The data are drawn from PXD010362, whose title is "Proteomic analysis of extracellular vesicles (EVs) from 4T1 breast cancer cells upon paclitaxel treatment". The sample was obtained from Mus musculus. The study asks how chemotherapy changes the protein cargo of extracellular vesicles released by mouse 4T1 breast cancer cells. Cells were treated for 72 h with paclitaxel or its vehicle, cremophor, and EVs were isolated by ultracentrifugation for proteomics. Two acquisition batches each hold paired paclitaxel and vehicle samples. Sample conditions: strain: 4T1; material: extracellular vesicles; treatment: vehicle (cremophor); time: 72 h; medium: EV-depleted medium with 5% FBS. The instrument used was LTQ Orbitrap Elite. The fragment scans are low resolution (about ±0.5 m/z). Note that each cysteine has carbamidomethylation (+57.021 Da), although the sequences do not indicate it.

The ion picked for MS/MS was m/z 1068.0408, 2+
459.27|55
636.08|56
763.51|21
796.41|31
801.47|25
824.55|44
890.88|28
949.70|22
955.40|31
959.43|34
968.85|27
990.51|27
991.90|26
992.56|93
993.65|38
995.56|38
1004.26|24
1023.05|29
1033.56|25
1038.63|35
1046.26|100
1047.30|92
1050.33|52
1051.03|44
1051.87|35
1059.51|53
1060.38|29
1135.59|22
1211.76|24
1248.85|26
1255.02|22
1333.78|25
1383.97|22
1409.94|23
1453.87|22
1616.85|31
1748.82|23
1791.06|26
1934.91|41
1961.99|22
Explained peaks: no ion series assigned
Leading candidate: no reliable match